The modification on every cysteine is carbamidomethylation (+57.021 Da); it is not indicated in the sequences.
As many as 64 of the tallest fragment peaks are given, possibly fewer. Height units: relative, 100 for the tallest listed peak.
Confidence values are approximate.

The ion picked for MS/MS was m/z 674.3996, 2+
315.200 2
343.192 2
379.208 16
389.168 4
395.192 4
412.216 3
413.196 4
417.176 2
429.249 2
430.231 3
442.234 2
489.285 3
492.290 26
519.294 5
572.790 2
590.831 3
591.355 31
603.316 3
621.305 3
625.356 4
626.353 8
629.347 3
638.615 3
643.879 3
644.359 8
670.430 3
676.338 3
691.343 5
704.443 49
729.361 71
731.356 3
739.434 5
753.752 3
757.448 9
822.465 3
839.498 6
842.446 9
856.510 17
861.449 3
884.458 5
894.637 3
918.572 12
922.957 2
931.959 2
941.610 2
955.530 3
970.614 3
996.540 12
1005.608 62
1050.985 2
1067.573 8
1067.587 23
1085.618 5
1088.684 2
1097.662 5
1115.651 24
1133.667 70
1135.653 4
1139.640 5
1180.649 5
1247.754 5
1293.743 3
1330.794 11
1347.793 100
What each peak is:
a3	315.200
b3	343.192
y3	379.208
b4-18	412.216
b4-17	413.196
b4	430.231
y4	492.290
y5	591.355
b5-18	626.353
b5	644.359
y6	704.443
b6-18	739.434
b6	757.448
b7-17	839.498
b7	856.510
y7	918.572
y8	1005.608
y9-18	1115.651
y9	1133.667
parent	1347.793
Candidate peptides:
- TLQSK(hib)LVLFGR (0.90)
Modified residues: hydroxyisobutyrylation on K5
Formula: C62H106N16O17
Theoretical neutral mass: 1346.7922 Da
Cleavages seen: 7 of 10
Protein's organism: Mus musculus

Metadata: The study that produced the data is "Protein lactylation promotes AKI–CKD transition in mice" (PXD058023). The material is from Mus musculus. Sample conditions: material: kidney. The protease used was trypsin. Mass spectrometer used: timsTOF Pro. Peaks come from MaxQuant's processed lists, in which most multiply charged fragments are given as 1+.